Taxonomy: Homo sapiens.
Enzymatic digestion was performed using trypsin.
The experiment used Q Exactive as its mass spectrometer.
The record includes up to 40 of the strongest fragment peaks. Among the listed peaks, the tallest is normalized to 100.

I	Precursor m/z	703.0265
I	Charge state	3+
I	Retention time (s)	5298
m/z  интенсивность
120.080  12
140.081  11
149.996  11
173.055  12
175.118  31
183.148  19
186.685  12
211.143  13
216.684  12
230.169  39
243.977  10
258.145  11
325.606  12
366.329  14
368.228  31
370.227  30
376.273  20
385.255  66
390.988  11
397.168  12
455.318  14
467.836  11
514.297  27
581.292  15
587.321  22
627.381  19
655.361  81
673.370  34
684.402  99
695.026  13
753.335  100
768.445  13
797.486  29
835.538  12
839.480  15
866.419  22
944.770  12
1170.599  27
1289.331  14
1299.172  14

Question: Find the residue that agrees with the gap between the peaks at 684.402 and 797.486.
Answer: The two peaks differ by 113.084; this matches leucine or isoleucine (L/I), residue mass 113.084.

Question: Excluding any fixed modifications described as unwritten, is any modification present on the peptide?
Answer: Yes; a TMT 6/10/11-plex tag on the N-terminus and phosphorylation on S1.

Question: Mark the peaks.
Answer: {"int(GD)": 173.055, "y1": 175.118, "int(PL-CO)": 183.148, "int(PL)": 211.143, "cleaved tag": 230.169, "int(SLG)": 258.145, "y3-NH3": 368.228, "b2-H3PO4": 370.227, "y3": 385.255, "b1": 397.168, "y4": 514.297, "b3": 581.292, "y5": 627.381, "b5-H3PO4": 655.361, "y6": 684.402, "b5": 753.335, "b6-H3PO4": 768.445, "y7": 797.486, "b7-H3PO4": 839.480, "b6": 866.419, "y11": 1170.599}

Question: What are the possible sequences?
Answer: (+229.16)-S(+79.97)ALGDLAGDNSLGLEPLR, near certain, 99%

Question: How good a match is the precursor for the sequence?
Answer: The expected m/z is 703.0260, making the error +0.7 ppm.

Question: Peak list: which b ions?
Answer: b1, b3, b5 and b6.

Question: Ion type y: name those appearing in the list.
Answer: y1, y3, y4, y5, y6, y7 and y11.